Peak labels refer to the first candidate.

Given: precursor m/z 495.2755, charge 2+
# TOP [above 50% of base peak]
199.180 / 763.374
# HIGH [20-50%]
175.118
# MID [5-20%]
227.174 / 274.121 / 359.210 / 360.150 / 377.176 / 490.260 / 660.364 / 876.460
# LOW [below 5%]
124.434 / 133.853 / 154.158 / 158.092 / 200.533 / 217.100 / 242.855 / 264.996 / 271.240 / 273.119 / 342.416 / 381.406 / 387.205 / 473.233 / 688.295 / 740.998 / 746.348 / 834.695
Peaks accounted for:
- 175.118: y1 +R
- 377.176: y3 +SD
- 490.260: y4 +L
- 660.364: y6 +GL
- 763.374: y7 +C
- 876.460: y8 +L
- 227.174: b2 +LL
- 387.205: b4 +CG
- 158.092: y1-NH3
- 273.119: y2-NH3
- 360.150: y3-NH3
- 473.233: y4-NH3
- 746.348: y7-NH3
- 199.180: a2
- 359.210: a4
- 217.100: internal LC
- 274.121: internal LCG
Proposed peptides:
  LLCGLLSDR, probability 0.99
Modifications: none
Theoretical neutral mass: 988.5376 Da
Precursor error: -1.1 ppm
Bonds covered: 7 of 8
From protein: Macrophage migration inhibitory factor (Mif, P34884)
Protein positions: 79-87
Order taken from the database: S7-D8

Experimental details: The biological material was derived from Mus musculus. The sample: strain: Neuro-2a; material: cell lysate pulldown; genotype: GFP-ataxin-1[85Q] expression; treatment: arsenite; dose: 300 uM; time: 1 h arsenite after 24 h transfection; extract: GFP-trap pulldown. The peptides come from proteins digested with trypsin. The peptides were measured on Q Exactive.